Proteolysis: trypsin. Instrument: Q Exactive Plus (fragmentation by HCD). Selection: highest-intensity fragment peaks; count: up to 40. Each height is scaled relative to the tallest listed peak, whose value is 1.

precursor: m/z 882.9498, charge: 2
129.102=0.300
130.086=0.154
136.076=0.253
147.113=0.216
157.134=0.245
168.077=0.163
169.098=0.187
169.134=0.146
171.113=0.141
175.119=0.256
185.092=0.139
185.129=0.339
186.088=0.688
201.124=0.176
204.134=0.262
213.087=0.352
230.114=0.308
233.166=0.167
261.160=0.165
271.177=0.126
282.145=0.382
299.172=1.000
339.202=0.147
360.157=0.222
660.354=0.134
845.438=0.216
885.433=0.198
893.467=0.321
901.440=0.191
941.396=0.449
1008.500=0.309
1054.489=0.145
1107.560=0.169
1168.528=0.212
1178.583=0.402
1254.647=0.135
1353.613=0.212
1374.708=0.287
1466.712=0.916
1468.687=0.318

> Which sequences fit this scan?
* QGIPDFVYGQEDLVGK - 99%

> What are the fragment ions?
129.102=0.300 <y1-H2O+>
130.086=0.154 <y1-NH3+>
136.076=0.253 <Imm-Y>
147.113=0.216 <y1+>
157.134=0.245 <none>
168.077=0.163 <b2-H2O+>
169.098=0.187 <none>
169.134=0.146 <none>
171.113=0.141 <internal GI>
175.119=0.256 <none>
185.092=0.139 <internal PD-CO>
185.129=0.339 <none>
186.088=0.688 <b2+>
201.124=0.176 <none>
204.134=0.262 <y2+>
213.087=0.352 <internal PD>
230.114=0.308 <none>
233.166=0.167 <none>
261.160=0.165 <none>
271.177=0.126 <a3+>
282.145=0.382 <b3-NH3+>
299.172=1.000 <b3+>
339.202=0.147 <none>
360.157=0.222 <internal PDF>
660.354=0.134 <y6+>
845.438=0.216 <y8+>
885.433=0.198 <none>
893.467=0.321 <none>
901.440=0.191 <none>
941.396=0.449 <none>
1008.500=0.309 <y9+>
1054.489=0.145 <none>
1107.560=0.169 <y10+>
1168.528=0.212 <none>
1178.583=0.402 <none>
1254.647=0.135 <y11+>
1353.613=0.212 <none>
1374.708=0.287 <none>
1466.712=0.916 <y13+>
1468.687=0.318 <none>

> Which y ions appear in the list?
y1, y2, y6, y8, y9, y10, y11 and y13.